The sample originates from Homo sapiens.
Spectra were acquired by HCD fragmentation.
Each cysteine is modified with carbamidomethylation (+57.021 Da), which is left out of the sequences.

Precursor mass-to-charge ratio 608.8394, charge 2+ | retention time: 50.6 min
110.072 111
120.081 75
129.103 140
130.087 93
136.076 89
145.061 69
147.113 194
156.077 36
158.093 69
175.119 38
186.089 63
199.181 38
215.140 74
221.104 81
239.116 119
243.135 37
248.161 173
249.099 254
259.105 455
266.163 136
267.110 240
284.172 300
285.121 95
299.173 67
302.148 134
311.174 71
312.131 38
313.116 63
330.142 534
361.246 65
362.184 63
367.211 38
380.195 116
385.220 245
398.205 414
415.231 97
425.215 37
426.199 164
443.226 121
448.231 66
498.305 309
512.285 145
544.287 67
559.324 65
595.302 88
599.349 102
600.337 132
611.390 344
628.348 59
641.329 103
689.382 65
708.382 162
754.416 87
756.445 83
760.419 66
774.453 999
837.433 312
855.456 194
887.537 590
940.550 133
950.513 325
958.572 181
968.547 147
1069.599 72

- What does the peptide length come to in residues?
  11 residues long.

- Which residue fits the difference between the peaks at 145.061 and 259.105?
  The gap amounts to 114.044; the matching residue is asparagine (N) at residue mass 114.043.

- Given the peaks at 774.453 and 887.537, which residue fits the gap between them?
  The spacing comes out at 113.084. That corresponds to leucine or isoleucine (L/I), residue mass 113.084.

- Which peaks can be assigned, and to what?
  m/z 147.113: y1 +K
m/z 284.172: y2 +H
m/z 385.220: y3 +T
m/z 498.305: y4 +L
m/z 611.390: y5 +I
m/z 774.453: y6 +Y
m/z 887.537: y7 +L
m/z 958.572: y8 +A
m/z 145.061: b2 +SG
m/z 259.105: b3 +N
m/z 330.142: b4 +A
m/z 443.226: b5 +L
m/z 129.103: y1-H2O
m/z 130.087: y1-NH3
m/z 266.163: y2-H2O
m/z 367.211: y3-H2O
m/z 756.445: y6-H2O
m/z 312.131: b4-H2O
m/z 313.116: b4-NH3
m/z 425.215: b5-H2O
m/z 426.199: b5-NH3
m/z 302.148: a4
m/z 415.231: a5
m/z 158.093: internal-NA-CO
m/z 186.089: internal-NA
m/z 215.140: internal-LT
m/z 221.104: internal-TH-H2O
m/z 239.116: internal-TH
m/z 299.173: internal-NAL
m/z 110.072: imm. H
m/z 136.076: imm. Y

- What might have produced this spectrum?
  * SGNALYILTHK | 99%

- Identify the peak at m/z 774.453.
  Identity of m/z 774.453: y6 - the last 6 residues (YILTHK), charge 1+.

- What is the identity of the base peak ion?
  The annotation at m/z 774.453 is y6, which stands for the last 6 residues (YILTHK), charge 1+.

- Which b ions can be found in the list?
  b2, b3, b4 and b5.

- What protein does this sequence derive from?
  5'-AMP-activated protein kinase subunit gamma-2 (PRKAG2, Q9UGJ0), residues 392 to 402.